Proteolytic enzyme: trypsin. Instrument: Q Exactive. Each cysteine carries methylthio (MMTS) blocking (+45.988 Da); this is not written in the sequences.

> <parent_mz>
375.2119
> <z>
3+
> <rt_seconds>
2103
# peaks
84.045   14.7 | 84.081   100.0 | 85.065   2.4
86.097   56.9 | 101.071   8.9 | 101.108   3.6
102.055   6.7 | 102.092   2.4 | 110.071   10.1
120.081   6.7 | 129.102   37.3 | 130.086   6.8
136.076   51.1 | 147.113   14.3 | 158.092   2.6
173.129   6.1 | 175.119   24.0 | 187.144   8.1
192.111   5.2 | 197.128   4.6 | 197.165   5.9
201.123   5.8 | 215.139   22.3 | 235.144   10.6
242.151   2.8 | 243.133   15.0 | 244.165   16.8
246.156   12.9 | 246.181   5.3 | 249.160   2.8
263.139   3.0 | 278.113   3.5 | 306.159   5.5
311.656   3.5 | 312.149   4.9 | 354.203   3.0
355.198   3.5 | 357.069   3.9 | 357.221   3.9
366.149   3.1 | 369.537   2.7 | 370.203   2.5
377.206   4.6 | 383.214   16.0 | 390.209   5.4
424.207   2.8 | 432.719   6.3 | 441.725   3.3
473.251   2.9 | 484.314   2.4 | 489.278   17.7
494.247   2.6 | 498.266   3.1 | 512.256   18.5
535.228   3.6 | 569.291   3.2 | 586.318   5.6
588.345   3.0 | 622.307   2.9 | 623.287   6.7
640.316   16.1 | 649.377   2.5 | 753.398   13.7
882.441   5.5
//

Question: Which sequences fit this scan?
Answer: {"KLEIQQ[Deamidated]HAR": "very strong"}

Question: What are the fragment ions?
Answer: 84.05 [immonium E-18] | 84.08 [immonium K-17] | 86.10 [immonium L/I] | 101.07 [immonium Q] | 101.11 [a1] | 102.06 [immonium E] | 110.07 [immonium H] | 158.09 [y1-17] | 175.12 [y1] | 192.11 [y3^2] | 246.16 [y2] | 312.15 [y5-17^2] | 354.20 [b3-17] | 369.54 [prec-17^3] | 377.21 [y6^2] | 383.21 [y3] | 432.72 [y7-18^2] | 441.73 [y7^2] | 484.31 [b4] | 494.25 [y4-18] | 498.27 [y8^2] | 512.26 [y4] | 623.29 [y5-17] | 640.32 [y5] | 753.40 [y6] | 882.44 [y7]

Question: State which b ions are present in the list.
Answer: b4.

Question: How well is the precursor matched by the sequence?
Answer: That is an error of -0.6 ppm, since the calculated m/z is 375.2121.